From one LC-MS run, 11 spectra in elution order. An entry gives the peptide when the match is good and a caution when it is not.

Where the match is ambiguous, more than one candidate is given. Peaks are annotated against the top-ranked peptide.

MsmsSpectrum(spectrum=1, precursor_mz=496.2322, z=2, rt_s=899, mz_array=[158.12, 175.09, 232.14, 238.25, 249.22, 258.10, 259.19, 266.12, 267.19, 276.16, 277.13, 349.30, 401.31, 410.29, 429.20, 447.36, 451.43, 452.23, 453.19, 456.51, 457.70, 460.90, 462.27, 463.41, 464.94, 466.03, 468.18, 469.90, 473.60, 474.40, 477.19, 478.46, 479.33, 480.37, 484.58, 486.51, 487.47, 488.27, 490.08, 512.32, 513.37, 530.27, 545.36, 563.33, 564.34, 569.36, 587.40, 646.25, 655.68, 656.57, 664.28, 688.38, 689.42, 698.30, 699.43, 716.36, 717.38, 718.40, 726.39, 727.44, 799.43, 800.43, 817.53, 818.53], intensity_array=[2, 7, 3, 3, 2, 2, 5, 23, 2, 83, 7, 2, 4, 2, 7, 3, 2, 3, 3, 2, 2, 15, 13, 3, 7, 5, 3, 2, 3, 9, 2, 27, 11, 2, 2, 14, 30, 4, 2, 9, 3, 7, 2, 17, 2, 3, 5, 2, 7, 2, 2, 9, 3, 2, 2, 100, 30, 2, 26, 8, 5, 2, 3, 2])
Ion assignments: [(175.09, "y1 +R"), (276.16, "y2 +T"), (462.27, "y4 +GE"), (563.33, "y5 +T"), (726.39, "y6 +Y"), (266.12, "b2 +[+57.0215]-AH"), (429.20, "b3 +Y"), (530.27, "b4 +T"), (587.40, "b5 +G"), (716.36, "b6 +E"), (817.53, "b7 +T"), (158.12, "y1-NH3"), (259.19, "y2-NH3"), (512.32, "b4-H2O"), (569.36, "b5-H2O"), (698.30, "b6-H2O"), (799.43, "b7-H2O"), (238.25, "a2"), (401.31, "a3"), (688.38, "a6"), (487.47, "parent-H2O^2"), (463.41, "y4 13C"), (513.37, "b4-H2O 13C"), (564.34, "y5 13C"), (717.38, "b6 13C"), (727.44, "y6 13C"), (800.43, "b7-H2O 13C"), (818.53, "b7 13C")]
Matches:
1. [+57.0215]-AHYTGETR (confidence 0.60)
2. AH[+57.0215]YTGETR (confidence 0.15)

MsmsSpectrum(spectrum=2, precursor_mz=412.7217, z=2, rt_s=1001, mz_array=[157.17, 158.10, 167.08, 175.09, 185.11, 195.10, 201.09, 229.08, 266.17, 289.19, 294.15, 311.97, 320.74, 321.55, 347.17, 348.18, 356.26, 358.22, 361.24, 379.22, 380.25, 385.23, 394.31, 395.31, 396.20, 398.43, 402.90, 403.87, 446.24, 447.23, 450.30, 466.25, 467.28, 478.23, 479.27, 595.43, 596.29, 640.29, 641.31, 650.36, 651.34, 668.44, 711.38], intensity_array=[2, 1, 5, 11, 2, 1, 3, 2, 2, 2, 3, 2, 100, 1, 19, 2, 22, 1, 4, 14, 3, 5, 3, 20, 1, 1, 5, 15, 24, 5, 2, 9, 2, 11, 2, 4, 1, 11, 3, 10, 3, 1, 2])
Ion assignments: [(175.09, "y1 +R"), (347.17, "y3 +GD"), (446.24, "y4 +V"), (640.29, "y5 +H[+57.0215]"), (320.74, "y5^2"), (356.26, "y6^2 +A"), (379.22, "b3 +LAH[+57.0215]"), (478.23, "b4 +V"), (650.36, "b6 +GD"), (167.08, "b2-H2O"), (361.24, "b3-H2O"), (450.30, "a4"), (403.87, "parent-H2O^2"), (380.25, "b3 13C"), (447.23, "y4 13C"), (479.27, "b4 13C"), (641.31, "y5 13C"), (651.34, "b6 13C")]
Matches:
1. LAH[+57.0215]VGDR (confidence 0.90)

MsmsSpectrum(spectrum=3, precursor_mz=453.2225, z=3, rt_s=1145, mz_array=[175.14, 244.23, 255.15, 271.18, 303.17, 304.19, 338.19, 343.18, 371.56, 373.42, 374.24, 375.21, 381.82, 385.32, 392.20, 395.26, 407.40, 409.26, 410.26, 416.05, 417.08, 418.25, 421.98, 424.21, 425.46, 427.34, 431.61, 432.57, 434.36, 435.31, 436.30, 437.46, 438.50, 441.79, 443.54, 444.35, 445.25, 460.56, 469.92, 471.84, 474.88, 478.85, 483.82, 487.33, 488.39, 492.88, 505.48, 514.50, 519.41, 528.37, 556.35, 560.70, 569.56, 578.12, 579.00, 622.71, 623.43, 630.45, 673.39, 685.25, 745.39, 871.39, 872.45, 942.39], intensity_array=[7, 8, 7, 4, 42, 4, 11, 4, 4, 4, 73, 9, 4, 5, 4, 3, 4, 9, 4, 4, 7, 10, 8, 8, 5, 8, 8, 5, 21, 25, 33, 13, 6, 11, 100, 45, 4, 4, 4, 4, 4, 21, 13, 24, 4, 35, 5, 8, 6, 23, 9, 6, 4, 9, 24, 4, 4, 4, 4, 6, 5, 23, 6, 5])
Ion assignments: [(175.14, "y1 +R"), (303.17, "y3 +GA"), (374.24, "y4 +A"), (487.33, "y5 +I"), (244.23, "y5^2"), (673.39, "y7 +GE"), (556.35, "b4"), (685.25, "b5 +E"), (343.18, "b5^2"), (871.39, "b7 +GE"), (436.30, "b7^2"), (492.88, "b8^2 +I"), (528.37, "b9^2 +A"), (483.82, "b8-H2O^2"), (375.21, "y4 13C"), (488.39, "y5 13C"), (872.45, "b7 13C")]
Matches:
1. LM[+15.9949]H[+57.0215]TEGEIAGAR (confidence 0.55)
2. [+57.0215]-LM[+15.9949]HTEGEIAGAR (confidence 0.10)

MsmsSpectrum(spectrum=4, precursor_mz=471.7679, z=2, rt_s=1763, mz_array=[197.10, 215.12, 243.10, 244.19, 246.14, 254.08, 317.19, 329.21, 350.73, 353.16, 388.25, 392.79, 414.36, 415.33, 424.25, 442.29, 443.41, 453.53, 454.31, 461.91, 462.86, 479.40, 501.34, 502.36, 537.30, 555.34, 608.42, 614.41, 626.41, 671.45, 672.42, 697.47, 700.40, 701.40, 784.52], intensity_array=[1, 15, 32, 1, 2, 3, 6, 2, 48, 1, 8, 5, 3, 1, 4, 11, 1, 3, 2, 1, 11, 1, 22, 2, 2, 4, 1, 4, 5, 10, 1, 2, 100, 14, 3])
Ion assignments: [(246.14, "y2 +AR"), (317.19, "y3 +A"), (388.25, "y4 +A"), (700.40, "y7 +LAQ"), (350.73, "y7^2"), (243.10, "b2 +LQ[+0.9840]"), (555.34, "b5 +LAQ"), (626.41, "b6 +A"), (697.47, "b7 +A"), (537.30, "b5-H2O"), (215.12, "a2"), (462.86, "parent-H2O^2"), (701.40, "y7 13C")]
Matches:
1. LQ[+0.9840]LAQAAAR (confidence 0.90)

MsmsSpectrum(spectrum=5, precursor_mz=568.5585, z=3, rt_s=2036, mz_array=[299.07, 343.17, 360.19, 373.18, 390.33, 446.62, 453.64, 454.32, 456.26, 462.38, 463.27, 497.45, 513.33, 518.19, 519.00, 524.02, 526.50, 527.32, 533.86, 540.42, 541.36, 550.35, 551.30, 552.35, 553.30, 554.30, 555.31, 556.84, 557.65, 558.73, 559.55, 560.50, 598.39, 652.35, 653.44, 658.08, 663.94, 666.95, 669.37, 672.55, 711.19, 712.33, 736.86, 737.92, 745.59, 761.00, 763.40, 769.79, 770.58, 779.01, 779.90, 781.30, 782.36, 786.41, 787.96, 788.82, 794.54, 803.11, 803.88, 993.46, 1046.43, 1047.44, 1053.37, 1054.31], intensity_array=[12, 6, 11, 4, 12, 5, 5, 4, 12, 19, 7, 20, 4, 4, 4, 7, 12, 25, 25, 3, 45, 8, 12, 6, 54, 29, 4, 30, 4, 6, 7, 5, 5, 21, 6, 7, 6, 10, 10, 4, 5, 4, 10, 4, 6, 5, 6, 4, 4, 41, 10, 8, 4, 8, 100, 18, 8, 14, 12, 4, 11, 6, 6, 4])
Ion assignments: [(390.33, "y3 +WGK"), (553.30, "y4 +Y"), (652.35, "y5 +V"), (781.30, "y6 +E"), (993.46, "y8 +PD"), (497.45, "y8^2"), (803.11, "y12^2"), (343.17, "b3 +VDQ"), (711.19, "b5 +WE[+52.9115]"), (462.38, "b7^2 +PD"), (526.50, "b8^2 +E"), (779.01, "b12^2"), (373.18, "y3-NH3"), (653.44, "y5 13C"), (782.36, "y6 13C")]
Matches:
1. VDQWEPDEVYWGK, carrying an iron(III) ion in place of three protons (+52.911 Da) at an undetermined site (confidence 0.90)

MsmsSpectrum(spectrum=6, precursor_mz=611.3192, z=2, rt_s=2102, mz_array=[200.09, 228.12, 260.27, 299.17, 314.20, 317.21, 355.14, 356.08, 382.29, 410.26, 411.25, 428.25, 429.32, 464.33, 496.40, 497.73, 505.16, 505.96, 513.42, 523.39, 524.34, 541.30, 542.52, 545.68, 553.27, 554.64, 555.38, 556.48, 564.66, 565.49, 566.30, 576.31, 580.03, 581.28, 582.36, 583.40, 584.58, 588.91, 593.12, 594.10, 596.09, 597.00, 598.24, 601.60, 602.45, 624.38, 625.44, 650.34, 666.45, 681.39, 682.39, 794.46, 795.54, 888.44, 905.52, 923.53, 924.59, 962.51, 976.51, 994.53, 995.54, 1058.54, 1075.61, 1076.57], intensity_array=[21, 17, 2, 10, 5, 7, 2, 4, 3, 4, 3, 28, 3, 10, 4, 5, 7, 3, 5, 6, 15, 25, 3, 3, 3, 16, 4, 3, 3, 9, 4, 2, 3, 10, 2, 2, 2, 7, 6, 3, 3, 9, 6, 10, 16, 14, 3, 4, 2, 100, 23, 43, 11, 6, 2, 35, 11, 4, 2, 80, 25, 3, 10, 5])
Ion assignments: [(260.27, "y2 +LK"), (317.21, "y3 +G"), (464.33, "y4 +F"), (624.38, "y5 +C[+57.0215]"), (681.39, "y6 +G"), (794.46, "y7 +L"), (923.53, "y8 +E"), (994.53, "y9 +A"), (554.64, "y10^2 +L"), (228.12, "b2 +[+57.0215]-GL"), (299.17, "b3 +A"), (428.25, "b4 +E"), (541.30, "b5 +L"), (962.51, "b9"), (1075.61, "b10 +L"), (976.51, "y9-H2O"), (410.26, "b4-H2O"), (523.39, "b5-H2O"), (200.09, "a2"), (602.45, "parent-H2O^2"), (429.32, "b4 13C"), (625.44, "y5 13C"), (682.39, "y6 13C"), (795.54, "y7 13C"), (924.59, "y8 13C"), (995.54, "y9 13C"), (1076.57, "b10 13C")]
Matches:
1. [+57.0215]-GLAELGC[+57.0215]FGLK (confidence 0.25)

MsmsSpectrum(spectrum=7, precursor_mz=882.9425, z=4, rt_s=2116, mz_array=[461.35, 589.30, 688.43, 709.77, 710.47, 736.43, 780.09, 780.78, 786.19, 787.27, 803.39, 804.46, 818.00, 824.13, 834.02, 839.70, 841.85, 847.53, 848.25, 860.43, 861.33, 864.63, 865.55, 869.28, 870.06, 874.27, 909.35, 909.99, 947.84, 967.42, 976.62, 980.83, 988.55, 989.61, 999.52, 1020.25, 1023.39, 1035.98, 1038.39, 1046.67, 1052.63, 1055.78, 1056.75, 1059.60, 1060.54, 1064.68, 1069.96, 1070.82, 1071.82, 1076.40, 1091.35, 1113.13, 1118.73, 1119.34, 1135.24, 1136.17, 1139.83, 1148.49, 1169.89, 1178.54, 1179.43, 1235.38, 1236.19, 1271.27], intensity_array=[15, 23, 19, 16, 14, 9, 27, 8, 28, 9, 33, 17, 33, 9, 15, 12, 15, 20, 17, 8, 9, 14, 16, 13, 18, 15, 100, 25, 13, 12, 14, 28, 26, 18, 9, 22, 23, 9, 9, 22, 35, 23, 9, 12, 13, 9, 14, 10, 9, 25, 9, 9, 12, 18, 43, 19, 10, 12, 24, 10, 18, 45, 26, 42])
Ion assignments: [(461.35, "y4"), (589.30, "y5 +Q"), (688.43, "y6 +V"), (803.39, "y7 +D"), (874.27, "y8 +A"), (988.55, "y9 +N"), (1059.60, "y10 +A"), (976.62, "y19^2"), (1020.25, "y20^2 +S"), (1055.78, "y21^2 +A"), (1091.35, "y22^2 +A"), (1148.49, "y23^2 +N"), (999.52, "b10"), (839.70, "b17^2"), (1135.24, "b23^2"), (1178.54, "b24^2 +S"), (1235.38, "b25^2 +L"), (909.35, "b28^3 +ANA"), (1052.63, "b32^3"), (804.46, "y7 13C"), (989.61, "y9 13C")]
Matches:
1. KSSNPTEAIAYANAASTLAAHAQSLANADVQSAQR via the M+1 peak (confidence 0.40)
2. KSSNPTEAIAYAN[+0.9840]AASTLAAHAQSLANADVQSAQR (confidence 0.35)

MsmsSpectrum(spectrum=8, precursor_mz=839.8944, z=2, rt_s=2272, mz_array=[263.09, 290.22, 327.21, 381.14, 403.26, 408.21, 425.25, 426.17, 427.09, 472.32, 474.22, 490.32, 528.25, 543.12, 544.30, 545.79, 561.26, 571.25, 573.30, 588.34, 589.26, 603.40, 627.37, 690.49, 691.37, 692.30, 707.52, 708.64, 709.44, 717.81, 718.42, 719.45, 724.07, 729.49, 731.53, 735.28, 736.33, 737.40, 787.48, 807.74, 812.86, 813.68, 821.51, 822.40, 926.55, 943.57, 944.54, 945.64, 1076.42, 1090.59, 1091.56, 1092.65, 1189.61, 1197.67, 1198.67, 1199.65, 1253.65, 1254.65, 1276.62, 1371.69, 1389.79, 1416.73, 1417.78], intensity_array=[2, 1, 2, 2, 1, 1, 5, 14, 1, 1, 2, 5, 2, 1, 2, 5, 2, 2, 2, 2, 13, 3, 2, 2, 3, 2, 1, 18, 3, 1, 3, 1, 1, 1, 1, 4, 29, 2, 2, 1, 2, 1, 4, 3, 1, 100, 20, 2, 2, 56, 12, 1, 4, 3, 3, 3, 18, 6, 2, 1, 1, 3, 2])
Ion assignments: [(290.22, "y2 +DR"), (403.26, "y3 +I"), (490.32, "y4 +S"), (603.40, "y5 +L"), (943.57, "y8 +PDQ"), (1090.59, "y9 +F"), (545.79, "y9^2"), (1253.65, "y10 +Y"), (1416.73, "y11 +Y"), (708.64, "y11^2"), (426.17, "b3 +N[+0.9840]FY"), (589.26, "b4 +Y"), (736.33, "b5 +F"), (1189.61, "b9"), (1276.62, "b10 +S"), (718.42, "b5-H2O"), (561.26, "a4"), (427.09, "b3 13C"), (737.40, "b5 13C"), (944.54, "y8 13C"), (1091.56, "y9 13C"), (1254.65, "y10 13C"), (1417.78, "y11 13C")]
Matches:
1. N[+0.9840]FYYFPDQLSIDR (confidence 0.98)

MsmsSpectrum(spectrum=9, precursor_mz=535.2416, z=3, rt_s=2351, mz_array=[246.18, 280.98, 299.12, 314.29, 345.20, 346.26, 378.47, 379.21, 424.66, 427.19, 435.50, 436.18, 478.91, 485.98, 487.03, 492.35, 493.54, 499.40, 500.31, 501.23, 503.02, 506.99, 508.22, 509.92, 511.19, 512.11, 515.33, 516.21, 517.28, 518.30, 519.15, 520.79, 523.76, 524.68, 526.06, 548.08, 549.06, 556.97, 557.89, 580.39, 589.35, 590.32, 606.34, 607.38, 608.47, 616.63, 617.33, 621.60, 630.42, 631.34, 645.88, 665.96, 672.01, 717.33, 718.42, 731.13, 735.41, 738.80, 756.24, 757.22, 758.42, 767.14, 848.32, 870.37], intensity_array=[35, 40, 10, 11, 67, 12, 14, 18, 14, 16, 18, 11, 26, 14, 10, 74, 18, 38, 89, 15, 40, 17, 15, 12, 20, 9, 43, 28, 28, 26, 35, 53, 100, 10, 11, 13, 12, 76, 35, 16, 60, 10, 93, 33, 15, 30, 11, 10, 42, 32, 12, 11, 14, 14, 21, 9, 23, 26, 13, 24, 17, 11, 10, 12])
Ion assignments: [(246.18, "y2 +AR"), (345.20, "y3 +V"), (492.35, "y4 +F"), (606.34, "y5 +N"), (735.41, "y6 +E"), (424.66, "y7^2 +L"), (589.35, "y9^2 +FE[+52.9115]"), (645.88, "y10^2 +L"), (767.14, "y13^2 +GAN"), (314.29, "b4"), (427.19, "b5 +L"), (756.24, "b7 +FE[+52.9115]"), (435.50, "b8^2 +L"), (556.97, "b10^2 +EN"), (630.42, "b11^2 +F"), (717.33, "y6-H2O"), (493.54, "y4 13C"), (607.38, "y5 13C")]
Matches:
1. AGANLFELENFVAR with an iron(III) ion in place of three protons (+52.911 Da) (unlocalised) (confidence 0.90)

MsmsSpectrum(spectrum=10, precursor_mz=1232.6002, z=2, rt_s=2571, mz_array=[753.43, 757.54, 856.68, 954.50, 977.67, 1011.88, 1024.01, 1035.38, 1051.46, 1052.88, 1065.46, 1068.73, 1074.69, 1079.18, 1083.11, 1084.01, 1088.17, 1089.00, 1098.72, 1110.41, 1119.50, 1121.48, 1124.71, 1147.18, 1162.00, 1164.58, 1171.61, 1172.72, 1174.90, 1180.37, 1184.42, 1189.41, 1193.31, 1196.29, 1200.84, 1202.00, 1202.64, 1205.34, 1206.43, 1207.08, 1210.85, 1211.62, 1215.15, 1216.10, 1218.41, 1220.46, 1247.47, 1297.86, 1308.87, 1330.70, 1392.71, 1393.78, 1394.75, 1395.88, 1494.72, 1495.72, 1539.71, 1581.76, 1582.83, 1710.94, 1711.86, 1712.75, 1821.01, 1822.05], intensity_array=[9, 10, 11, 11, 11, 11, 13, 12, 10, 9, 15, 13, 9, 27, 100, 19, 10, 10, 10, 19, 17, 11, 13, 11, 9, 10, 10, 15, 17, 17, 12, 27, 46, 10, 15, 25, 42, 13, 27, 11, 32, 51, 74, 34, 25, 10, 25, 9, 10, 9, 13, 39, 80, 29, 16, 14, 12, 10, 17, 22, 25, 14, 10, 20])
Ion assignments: [(954.50, "y8"), (1124.71, "y10 +AV"), (1393.78, "y13 +PAT"), (1494.72, "y14 +T"), (1581.76, "y15 +S"), (1710.94, "y16 +E"), (753.43, "b7"), (1220.46, "b12-H2O"), (1392.71, "b14-H2O"), (1495.72, "y14 13C"), (1711.86, "y16 13C")]
Matches:
1. WLPDAAVESTPATAVLM[+15.9949]MAVMDK via the M+1 peak (confidence 0.45)
2. WLPDAAVESTPATAVLMM[+15.9949]AVMDK via the M+1 peak (confidence 0.20)
3. WLPDAAVESTPATAVLMMAVM[+15.9949]DK via the M+1 peak (confidence 0.10)

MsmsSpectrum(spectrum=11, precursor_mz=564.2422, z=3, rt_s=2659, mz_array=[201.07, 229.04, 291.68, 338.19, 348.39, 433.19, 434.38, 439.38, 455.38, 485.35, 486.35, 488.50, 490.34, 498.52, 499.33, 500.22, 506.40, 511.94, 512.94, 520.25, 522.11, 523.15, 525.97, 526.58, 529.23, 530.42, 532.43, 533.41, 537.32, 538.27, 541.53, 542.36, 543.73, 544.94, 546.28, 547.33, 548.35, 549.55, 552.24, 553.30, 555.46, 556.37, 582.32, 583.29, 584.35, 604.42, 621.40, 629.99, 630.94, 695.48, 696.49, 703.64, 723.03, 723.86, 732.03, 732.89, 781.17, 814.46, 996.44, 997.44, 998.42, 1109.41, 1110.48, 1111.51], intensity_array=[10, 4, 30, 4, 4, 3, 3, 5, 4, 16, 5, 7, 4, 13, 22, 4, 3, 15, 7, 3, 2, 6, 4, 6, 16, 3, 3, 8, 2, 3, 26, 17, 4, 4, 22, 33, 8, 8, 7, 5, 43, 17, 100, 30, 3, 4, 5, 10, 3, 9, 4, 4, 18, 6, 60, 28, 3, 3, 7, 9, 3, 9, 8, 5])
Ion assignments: [(338.19, "y2 +YR"), (485.35, "y3 +F"), (582.32, "y4 +P"), (291.68, "y4^2"), (695.48, "y5 +L"), (439.38, "y6^2 +E[+52.9115]"), (629.99, "y9^2 +YAF"), (732.03, "y11^2 +GF"), (229.04, "b2 +DL"), (433.19, "b4 +GF"), (814.46, "b7 +YAF"), (996.44, "b8 +E[+52.9115]"), (498.52, "b8^2"), (1109.41, "b9 +L"), (555.46, "b9^2"), (723.03, "y11-H2O^2"), (546.28, "b9-H2O^2"), (201.07, "a2"), (486.35, "y3 13C"), (583.29, "y4 13C"), (696.49, "y5 13C")]
Matches:
1. DLGFYAFELPFYR with an iron(III) ion in place of three protons (+52.911 Da); the site is not settled (confidence 0.90)

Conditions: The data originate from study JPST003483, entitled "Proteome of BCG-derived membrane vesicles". The sample derives from Mycobacterium tuberculosis variant bovis BCG. Recorded for this sample: strain: BCG; material: membrane vesicles; extract: SDS-PAGE in-gel tryptic digest. The protease here was trypsin. Data acquired on LTQ Orbitrap Velos Pro. Expect fragment mass errors of up to 0.5 m/z.